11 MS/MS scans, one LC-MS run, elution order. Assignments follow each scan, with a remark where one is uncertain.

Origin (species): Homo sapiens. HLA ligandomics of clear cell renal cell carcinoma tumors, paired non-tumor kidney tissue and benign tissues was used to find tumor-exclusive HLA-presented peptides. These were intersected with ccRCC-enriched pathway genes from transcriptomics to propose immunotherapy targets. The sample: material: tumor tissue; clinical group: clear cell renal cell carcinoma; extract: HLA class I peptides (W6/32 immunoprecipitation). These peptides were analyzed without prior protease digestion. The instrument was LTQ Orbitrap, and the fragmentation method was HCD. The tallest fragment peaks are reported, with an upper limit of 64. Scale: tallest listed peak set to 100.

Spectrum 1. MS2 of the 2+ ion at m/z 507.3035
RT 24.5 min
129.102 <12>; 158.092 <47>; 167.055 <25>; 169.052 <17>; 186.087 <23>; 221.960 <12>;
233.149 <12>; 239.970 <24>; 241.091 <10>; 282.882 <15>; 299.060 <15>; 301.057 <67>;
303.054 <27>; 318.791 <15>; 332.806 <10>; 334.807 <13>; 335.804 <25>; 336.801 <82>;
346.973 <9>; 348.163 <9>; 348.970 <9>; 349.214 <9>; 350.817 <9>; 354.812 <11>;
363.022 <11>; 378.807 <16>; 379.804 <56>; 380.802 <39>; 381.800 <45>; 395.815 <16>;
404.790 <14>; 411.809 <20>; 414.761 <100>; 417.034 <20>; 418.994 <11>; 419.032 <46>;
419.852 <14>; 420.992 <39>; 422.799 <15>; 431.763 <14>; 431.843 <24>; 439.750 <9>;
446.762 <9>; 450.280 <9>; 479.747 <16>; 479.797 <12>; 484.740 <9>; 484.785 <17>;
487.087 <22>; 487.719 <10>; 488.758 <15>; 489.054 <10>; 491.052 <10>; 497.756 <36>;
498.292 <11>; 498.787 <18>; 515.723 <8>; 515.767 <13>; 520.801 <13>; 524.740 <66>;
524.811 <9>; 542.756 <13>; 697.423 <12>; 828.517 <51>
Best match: NAPEKKITL [70%]
Explained peaks: 158.09: a2, 186.09: b2, 233.15: y2, 414.76: y7^2+, 450.28: y8^2+, 498.29: parent-H2O^2+, 498.79: parent-NH3^2+, 828.52: y7

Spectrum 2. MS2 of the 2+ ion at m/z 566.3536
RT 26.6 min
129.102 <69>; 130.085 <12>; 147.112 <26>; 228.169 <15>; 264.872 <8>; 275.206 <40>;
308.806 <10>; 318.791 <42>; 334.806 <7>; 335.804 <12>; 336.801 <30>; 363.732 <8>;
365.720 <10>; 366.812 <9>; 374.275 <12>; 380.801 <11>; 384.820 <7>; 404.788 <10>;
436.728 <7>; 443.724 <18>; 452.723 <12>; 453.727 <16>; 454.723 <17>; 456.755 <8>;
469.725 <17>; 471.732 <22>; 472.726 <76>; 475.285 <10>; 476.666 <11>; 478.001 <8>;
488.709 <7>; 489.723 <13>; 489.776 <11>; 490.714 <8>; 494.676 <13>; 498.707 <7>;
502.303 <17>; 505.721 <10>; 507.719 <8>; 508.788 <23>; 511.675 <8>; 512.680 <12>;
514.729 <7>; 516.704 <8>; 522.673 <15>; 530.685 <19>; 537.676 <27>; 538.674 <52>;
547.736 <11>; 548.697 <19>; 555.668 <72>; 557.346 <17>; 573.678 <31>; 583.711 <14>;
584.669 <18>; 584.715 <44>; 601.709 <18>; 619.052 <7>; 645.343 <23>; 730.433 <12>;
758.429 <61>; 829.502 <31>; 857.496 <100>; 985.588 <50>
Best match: GRIGNFIVKK [90%]
Explained peaks: 129.10: y1-H2O, 130.09: y1-NH3, 147.11: y1, 275.21: y2, 374.28: y3, 557.35: parent-H2O^2+, 645.34: b6, 730.43: a7, 758.43: b7, 829.50: a8, 857.50: b8, 985.59: b9

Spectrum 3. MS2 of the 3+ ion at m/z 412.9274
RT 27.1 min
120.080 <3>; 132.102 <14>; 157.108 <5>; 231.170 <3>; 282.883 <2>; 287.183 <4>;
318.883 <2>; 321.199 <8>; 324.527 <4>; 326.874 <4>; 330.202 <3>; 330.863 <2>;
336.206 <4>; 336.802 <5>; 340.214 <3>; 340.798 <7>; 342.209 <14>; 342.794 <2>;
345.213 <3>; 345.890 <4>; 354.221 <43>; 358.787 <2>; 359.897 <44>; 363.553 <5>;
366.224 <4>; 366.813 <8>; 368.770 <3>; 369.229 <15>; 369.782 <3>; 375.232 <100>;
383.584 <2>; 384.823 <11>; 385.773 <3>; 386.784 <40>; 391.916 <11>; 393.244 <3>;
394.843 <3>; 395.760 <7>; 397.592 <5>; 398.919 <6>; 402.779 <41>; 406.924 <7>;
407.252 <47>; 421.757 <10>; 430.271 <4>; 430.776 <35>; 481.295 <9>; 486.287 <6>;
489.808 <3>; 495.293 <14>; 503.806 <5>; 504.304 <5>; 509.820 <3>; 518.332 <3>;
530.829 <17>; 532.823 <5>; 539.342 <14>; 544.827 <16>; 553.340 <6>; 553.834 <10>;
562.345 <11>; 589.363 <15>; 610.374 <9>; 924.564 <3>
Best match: RRYVRKFVL [99%]
Explained peaks: 120.08: Imm-F, 132.10: y1, 157.11: b2^2+, 231.17: y2, 366.22: b5^2+, 406.92: parent-H2O^3+, 407.25: parent-NH3^3+, 421.76: b6-NH3^2+, 430.27: b6^2+, 495.29: b7-NH3^2+, 503.81: b7^2+, 504.30: b7^2+ 13C, 544.83: b8-NH3^2+, 553.34: b8^2+, 924.56: y7

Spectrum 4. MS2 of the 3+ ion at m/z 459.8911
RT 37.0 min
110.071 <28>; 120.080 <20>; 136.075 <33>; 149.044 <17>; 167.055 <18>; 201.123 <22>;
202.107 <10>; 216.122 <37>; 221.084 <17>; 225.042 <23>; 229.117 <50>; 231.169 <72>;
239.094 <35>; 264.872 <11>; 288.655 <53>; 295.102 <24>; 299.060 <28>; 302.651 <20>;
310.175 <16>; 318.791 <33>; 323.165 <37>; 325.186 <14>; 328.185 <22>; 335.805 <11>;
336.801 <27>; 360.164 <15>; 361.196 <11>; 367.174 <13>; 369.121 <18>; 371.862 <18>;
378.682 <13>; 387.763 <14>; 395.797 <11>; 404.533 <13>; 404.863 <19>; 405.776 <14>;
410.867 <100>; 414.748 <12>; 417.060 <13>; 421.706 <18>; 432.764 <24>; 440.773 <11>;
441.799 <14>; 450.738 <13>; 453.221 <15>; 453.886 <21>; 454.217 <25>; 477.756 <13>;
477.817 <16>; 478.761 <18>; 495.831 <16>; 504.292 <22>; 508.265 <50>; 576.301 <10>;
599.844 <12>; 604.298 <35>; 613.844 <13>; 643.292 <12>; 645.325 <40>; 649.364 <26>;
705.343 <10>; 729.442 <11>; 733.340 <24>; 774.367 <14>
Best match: YRFHEHWRF [90%]
Explained peaks: 110.07: Imm-H, 120.08: Imm-F, 136.08: Imm-Y, 302.65: b4^2+, 323.17: y4^2+, 367.17: b5^2+, 378.68: y5-H2O^2+, 453.89: parent-H2O^3+, 454.22: parent-NH3^3+, 508.27: y3, 576.30: a4, 604.30: b4, 645.33: y4, 705.34: a5, 733.34: b5, 774.37: y5

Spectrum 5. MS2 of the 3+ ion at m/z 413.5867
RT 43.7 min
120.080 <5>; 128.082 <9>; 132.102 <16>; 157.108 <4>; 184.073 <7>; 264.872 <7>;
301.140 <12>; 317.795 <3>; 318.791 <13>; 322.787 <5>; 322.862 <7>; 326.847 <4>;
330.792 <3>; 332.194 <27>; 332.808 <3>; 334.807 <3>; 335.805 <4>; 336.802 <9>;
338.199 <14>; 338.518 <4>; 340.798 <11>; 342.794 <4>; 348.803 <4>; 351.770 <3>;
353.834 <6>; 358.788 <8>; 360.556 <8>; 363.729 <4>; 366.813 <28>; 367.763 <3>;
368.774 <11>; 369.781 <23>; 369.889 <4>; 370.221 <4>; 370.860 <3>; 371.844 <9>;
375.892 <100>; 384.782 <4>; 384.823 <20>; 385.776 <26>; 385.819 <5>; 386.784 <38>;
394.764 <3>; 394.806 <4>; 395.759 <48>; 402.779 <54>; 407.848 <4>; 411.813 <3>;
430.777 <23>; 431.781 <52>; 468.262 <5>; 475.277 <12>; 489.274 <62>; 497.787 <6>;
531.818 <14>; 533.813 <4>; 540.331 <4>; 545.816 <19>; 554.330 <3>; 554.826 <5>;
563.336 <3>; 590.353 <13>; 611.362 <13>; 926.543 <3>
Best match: RRWLRPELL [85%]
Explained peaks: 132.10: y1, 157.11: b2^2+, 489.27: b7-NH3^2+, 497.79: b7^2+, 545.82: b8-NH3^2+, 554.33: b8^2+, 926.54: y7

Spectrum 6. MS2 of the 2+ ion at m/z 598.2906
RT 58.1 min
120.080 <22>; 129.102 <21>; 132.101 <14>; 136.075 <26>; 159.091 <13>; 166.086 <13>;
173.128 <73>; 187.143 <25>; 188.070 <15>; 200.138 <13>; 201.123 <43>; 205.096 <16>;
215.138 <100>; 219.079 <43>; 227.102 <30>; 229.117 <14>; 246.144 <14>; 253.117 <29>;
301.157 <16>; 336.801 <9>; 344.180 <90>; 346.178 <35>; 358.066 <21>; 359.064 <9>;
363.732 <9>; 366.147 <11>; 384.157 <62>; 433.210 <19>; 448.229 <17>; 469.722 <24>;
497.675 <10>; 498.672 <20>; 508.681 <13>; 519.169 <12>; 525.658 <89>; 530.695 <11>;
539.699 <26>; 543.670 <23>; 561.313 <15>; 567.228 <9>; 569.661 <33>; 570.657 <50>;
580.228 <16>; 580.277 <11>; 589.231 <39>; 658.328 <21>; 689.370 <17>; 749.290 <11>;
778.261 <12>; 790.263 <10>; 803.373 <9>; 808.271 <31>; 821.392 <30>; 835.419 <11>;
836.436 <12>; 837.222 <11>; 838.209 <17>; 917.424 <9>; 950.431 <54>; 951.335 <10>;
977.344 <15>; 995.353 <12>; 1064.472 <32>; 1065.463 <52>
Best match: IRWDSYENL [98%]
Explained peaks: 132.10: y1, 136.08: Imm-Y, 159.09: Imm-W, 229.12: y2-NH3, 246.14: y2, 658.33: b5, 803.37: b6-H2O, 821.39: b6, 950.43: b7, 1064.47: b8, 1065.46: y8-NH3

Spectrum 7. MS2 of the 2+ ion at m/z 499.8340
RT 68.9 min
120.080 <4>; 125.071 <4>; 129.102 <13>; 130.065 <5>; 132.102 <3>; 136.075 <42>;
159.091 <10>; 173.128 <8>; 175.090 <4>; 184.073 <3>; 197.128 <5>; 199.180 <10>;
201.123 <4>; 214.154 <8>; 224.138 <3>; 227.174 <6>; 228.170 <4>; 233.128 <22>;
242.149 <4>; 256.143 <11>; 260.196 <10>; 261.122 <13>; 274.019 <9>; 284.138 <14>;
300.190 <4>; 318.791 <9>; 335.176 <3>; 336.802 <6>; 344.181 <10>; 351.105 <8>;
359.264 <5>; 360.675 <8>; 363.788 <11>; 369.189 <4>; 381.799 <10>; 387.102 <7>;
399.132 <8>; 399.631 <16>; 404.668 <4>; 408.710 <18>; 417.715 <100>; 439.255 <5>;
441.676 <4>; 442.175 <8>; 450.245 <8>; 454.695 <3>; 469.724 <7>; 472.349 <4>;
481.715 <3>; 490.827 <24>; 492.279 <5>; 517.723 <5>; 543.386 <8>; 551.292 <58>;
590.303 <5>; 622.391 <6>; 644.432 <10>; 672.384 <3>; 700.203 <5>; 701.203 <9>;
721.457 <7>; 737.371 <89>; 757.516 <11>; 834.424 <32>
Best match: QLLTAIVKL [90%]
Explained peaks: 132.10: y1, 214.15: a2, 224.14: b2-H2O, 242.15: b2, 260.20: y2, 359.26: y3, 439.26: b4-NH3, 472.35: y4, 490.83: parent-H2O^2+, 543.39: y5, 622.39: b6-H2O, 644.43: y6, 721.46: b7-H2O, 757.52: y7

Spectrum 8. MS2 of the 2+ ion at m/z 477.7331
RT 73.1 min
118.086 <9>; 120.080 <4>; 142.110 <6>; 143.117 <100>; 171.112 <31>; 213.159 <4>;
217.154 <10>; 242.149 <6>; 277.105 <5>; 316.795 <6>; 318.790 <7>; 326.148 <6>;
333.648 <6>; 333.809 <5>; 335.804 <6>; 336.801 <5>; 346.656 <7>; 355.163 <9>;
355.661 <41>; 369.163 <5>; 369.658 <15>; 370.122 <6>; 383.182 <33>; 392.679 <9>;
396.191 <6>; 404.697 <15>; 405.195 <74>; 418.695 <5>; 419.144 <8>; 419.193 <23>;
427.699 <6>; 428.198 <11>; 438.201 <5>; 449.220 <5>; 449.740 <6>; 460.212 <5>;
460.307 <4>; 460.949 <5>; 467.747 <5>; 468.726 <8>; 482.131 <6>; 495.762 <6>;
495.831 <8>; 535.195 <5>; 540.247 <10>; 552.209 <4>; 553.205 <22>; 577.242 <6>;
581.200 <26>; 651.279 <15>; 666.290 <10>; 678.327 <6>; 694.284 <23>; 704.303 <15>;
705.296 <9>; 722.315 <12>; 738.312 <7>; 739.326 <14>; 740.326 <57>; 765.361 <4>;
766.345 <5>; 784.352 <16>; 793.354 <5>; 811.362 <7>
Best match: GLYCDVSVV [99%]
Explained peaks: 118.09: y1, 143.12: a2, 171.11: b2, 217.15: y2, 468.73: parent-H2O^2+, 552.21: b5, 651.28: b6, 738.31: b7, 766.35: y7-H2O, 784.35: y7

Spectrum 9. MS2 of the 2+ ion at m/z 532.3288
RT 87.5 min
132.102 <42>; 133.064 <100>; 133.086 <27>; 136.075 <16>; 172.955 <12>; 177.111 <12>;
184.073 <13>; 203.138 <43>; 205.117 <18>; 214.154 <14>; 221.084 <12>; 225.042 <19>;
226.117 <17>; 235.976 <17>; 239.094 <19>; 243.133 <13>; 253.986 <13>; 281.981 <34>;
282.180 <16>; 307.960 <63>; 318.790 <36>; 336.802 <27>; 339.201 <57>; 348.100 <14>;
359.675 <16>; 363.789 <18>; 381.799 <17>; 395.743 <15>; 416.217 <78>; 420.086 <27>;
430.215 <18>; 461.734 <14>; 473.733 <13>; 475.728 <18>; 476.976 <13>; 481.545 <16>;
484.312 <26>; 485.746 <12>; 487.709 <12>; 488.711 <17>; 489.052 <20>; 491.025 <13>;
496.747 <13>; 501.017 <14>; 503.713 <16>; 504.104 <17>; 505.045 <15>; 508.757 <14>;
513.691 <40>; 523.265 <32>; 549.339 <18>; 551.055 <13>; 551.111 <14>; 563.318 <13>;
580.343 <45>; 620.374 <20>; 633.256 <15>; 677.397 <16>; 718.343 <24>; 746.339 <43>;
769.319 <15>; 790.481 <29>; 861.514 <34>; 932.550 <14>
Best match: PGAQLLPALAL [45%] / PQIQLPLLAA [25%] / QLPQLPLAAL [10%]
Explained peaks under the best match: 132.10: y1, 203.14: y2, 226.12: b3, 484.31: y5, 563.32: b6-NH3, 580.34: b6, 677.40: b7, 861.51: b9, 932.55: b10

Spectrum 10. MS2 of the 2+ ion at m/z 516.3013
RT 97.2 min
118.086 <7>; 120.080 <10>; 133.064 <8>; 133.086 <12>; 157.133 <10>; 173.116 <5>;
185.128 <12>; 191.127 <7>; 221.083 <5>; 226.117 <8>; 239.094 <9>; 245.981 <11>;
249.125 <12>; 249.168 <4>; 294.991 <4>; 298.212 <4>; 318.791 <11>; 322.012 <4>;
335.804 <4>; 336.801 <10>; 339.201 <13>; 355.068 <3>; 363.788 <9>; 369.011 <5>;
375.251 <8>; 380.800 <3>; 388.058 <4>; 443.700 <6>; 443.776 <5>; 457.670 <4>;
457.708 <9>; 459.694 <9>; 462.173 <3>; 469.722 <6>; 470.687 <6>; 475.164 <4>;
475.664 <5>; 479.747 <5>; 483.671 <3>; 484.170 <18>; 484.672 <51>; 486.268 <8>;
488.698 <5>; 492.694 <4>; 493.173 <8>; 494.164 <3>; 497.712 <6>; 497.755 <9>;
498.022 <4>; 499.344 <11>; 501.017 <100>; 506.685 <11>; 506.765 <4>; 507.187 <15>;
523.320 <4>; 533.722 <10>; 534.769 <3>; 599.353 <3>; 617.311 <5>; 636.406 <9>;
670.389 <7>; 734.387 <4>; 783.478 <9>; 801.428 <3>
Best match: AILPQLFMV [90%]
Explained peaks: 118.09: y1, 120.08: Imm-F, 157.13: a2, 185.13: b2, 249.13: y2, 298.21: b3, 523.32: b5, 636.41: b6, 734.39: y6, 783.48: b7

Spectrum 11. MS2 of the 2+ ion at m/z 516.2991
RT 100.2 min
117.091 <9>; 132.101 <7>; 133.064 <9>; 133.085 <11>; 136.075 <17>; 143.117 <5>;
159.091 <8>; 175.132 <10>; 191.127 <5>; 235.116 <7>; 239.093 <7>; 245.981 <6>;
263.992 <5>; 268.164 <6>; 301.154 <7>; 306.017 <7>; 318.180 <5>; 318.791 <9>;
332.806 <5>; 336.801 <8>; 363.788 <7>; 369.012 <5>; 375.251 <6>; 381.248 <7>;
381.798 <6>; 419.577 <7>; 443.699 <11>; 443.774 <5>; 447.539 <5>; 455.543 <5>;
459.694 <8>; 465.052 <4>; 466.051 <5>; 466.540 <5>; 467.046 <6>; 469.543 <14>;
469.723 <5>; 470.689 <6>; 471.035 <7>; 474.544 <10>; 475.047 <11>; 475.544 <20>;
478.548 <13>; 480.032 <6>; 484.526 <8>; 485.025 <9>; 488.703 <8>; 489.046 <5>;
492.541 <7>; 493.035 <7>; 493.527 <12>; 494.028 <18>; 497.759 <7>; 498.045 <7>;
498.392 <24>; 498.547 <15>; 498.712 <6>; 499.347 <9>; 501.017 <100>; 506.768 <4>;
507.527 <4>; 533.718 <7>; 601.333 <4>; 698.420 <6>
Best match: GLYPGLIWL [90%]
Explained peaks: 132.10: y1, 136.08: Imm-Y, 143.12: a2, 159.09: Imm-W, 318.18: y2, 601.33: b6, 698.42: y6